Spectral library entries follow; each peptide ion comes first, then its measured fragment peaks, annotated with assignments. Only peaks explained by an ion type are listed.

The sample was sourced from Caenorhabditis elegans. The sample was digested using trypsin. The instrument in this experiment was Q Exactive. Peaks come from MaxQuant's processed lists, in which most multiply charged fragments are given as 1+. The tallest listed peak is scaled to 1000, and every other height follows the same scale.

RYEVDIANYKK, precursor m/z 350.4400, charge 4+
• 147.113=334 [y1]
• 275.210=47 [y2]
• 292.174=258 [a2]
• 320.172=449 [b2]
• 421.218=309 [a3]
• 431.201=53 [b3-H2O]
• 449.213=864 [b3]
• 552.314=103 [y4]
• 623.350=1000 [y5]
Match probability: 0.99

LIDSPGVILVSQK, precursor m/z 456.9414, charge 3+
• 147.113=181 [y1]
• 155.082=110 [int(PG)]
• 185.164=167 [int(VI-CO)]
• 199.180=903 [a2]
• 213.159=175 [int(VI)]
• 254.149=191 [int(PGV)]
• 257.160=102 [y2-H2O]
• 362.204=983 [y3]
• 461.272=1000 [y4]
• 470.797=117 [y9²⁺]
• 574.355=983 [y5]
• 583.308=117 [b6]
• 682.374=144 [b7]
• 687.439=299 [y6]
Match probability: 0.99

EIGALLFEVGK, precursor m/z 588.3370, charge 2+
• 204.134=197 [y2]
• 215.139=1000 [a2]
• 282.144=301 [b3-H2O]
• 303.202=215 [y3]
• 353.183=307 [b4-H2O]
• 432.244=160 [y4]
• 484.274=111 [b5]
• 579.309=176 [y5]
• 692.396=614 [y6]
• 805.478=126 [y7]
• 933.534=239 [y9]
Match probability: 0.99